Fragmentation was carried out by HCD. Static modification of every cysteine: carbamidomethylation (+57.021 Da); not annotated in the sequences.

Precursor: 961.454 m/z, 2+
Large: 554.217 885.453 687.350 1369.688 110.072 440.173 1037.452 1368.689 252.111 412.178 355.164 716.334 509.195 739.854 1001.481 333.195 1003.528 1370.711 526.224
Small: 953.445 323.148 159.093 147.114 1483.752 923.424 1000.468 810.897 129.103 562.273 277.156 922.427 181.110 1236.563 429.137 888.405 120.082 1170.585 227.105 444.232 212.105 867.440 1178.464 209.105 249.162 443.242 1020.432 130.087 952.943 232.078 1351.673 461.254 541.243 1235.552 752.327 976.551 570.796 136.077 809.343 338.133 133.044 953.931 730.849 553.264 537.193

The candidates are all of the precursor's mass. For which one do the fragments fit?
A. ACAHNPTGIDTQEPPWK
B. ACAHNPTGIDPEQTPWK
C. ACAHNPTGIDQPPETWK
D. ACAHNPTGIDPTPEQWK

Answer: D (ACAHNPTGIDPTPEQWK). Matched b and y ions: 14 for A, 14 for B, 14 for C and 17 for D.

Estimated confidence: 99%
Peaks accounted for: imm H (110.072); y1-H2O (129.103); y1-NH3 (130.087); imm C(cam) (133.044); y1 (147.114); imm W (159.093); int. AH-CO (181.110); int. AH (209.105); int. NP (212.105); int. PE (227.105); b2 (232.078); int. HN (252.111); int. AHN (323.148); y2 (333.195); int. PEQ (355.164); a4 (412.178); b4 (440.173); y3-H2O (443.242); y3-NH3 (444.232); y3 (461.254); a5 (526.224); b5-NH3 (537.193); int. PEQW (541.243); int. PTPEQ (553.264); b5 (554.217); y5 (687.350); b7 (752.327); b8 (809.343); y7-H2O (867.440); y7 (885.453); b16++ (888.405); b9 (922.427); b9 iso1 (923.424); parent-NH3++ (952.943); parent-NH3++ iso1 (953.445); y8 (1000.468); b10-NH3 (1020.432); b10 (1037.452); y10 (1170.585); b12 (1235.552); y12-NH3 (1351.673); y12 (1368.689); y12 iso1 (1369.688)